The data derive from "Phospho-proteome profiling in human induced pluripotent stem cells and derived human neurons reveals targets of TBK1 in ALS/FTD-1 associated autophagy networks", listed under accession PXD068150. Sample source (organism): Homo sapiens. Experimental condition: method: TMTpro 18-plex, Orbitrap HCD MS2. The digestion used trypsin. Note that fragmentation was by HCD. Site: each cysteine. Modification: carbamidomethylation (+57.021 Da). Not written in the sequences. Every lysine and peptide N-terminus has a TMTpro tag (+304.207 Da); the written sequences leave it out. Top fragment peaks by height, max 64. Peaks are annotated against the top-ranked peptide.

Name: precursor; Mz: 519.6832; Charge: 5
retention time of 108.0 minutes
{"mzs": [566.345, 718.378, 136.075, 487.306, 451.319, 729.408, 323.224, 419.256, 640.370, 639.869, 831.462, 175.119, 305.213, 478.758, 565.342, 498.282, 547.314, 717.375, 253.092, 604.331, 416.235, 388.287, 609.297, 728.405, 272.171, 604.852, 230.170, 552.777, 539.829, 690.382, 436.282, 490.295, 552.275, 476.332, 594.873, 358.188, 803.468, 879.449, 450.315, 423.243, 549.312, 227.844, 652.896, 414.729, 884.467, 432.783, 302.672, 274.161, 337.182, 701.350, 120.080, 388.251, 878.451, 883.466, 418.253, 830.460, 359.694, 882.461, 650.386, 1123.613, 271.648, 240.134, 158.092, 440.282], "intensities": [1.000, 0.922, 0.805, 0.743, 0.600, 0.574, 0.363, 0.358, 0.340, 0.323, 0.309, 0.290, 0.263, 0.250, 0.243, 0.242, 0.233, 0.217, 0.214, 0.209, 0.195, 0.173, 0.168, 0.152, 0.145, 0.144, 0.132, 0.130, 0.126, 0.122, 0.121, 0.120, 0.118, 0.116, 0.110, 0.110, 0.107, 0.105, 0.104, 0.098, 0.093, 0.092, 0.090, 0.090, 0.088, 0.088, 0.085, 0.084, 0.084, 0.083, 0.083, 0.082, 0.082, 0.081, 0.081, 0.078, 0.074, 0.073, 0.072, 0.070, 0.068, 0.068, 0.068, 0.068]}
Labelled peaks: 175.119: y1 +R, 432.783: y5++, 490.295: y6++ +D, 539.829: y7++ +V, 639.869: y9++ +AE, 358.188: b4++, 414.729: b5++ +I, 478.758: b6++ +Q, 552.275: b7++ +M[+15.9949], 609.297: b8++ +N, 158.092: y1-NH3, 305.213: intact tag, 552.777: b7++ isotope, 640.370: y9++ isotope
Candidates, best first:
- DHASIQM[+15.9949]NVAEVDKVTGR (90%)
Mods: oxidation on M7 | Chemical formula: C97[13C]14H186N28[15N]4O36S | Monoisotopic mass: 2593.3779 Da | Matched intensity: 19% | Bond coverage: 10 of 17 | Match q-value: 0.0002 | From protein: Small ribosomal subunit protein eS21 (RPS21, P63220) | Protein positions: 28-45 | Species: Homo sapiens | Neutral mass: 2593.380 Da | Order not shown by the fragments: D1-S4, A10-E11, K14-G17